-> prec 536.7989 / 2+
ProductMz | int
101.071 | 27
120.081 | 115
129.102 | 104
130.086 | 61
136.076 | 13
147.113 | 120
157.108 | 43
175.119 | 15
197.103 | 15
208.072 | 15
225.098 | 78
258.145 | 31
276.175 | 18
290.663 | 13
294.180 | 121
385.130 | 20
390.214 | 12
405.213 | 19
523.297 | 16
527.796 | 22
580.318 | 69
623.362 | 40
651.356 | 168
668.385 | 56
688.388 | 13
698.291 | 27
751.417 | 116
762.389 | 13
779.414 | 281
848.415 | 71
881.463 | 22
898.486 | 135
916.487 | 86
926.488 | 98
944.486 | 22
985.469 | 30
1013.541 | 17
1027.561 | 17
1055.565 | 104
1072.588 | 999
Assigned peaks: 1072.59 (precursor+), 779.41 (b8+), 651.36 (b7+), 898.49 (a9+), 294.18 (y2+), 147.11 (y1+), 751.42 (a8+), 120.08 (F immonium), 129.10 (y1-H2O+), 926.49 (b9+), 916.49 (y9+), 580.32 (b6+), 130.09 (y1-NH3+), 623.36 (a7+), 101.07 (Q immonium), 527.80 (precursor-H2O++), 405.21 (y3-NH3+), 523.30 (b5+), 762.39 (b8-NH3+), 290.66 (b6++), 390.21 (b8++)
Top candidate: RPPTAGAQFK [very high]
Modified residues: none
Mass error: +0.7 ppm
Share of listed intensity explained: 81%
Backbone bonds with an ion: 6 of 9
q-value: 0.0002
Neutral mass: 1071.583 Da
Stretches of unproven order: P2-A5

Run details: Proteolytic enzyme: trypsin. The experiment used Orbitrap Fusion Lumos as its mass spectrometer.